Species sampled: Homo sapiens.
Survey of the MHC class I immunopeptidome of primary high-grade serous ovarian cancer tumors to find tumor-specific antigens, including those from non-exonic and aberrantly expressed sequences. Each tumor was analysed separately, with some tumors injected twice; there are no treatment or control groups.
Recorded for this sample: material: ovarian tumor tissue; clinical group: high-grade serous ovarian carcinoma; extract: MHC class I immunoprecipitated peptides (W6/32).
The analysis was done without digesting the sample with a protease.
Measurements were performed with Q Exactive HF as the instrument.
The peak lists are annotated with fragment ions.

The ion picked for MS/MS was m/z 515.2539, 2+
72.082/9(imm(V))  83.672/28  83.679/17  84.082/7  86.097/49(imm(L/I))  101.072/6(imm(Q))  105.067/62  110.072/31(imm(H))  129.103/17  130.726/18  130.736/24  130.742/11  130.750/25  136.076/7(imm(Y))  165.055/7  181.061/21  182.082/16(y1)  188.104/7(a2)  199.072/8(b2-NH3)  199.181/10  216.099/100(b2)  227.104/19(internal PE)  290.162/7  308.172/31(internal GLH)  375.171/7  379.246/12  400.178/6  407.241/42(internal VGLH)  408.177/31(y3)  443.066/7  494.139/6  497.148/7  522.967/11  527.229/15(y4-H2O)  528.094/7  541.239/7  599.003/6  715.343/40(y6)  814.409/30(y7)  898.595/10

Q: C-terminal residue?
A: It is tyrosine (Y).

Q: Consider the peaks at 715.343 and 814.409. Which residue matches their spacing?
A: Subtraction gives 99.066, which matches the residue mass of valine (V) (99.068).

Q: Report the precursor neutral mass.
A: Neutral mass = 2 × (m/z − 1.00728) = 1028.493 Da.

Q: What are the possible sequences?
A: SQVGLHPEY
Confidence in the match: 99%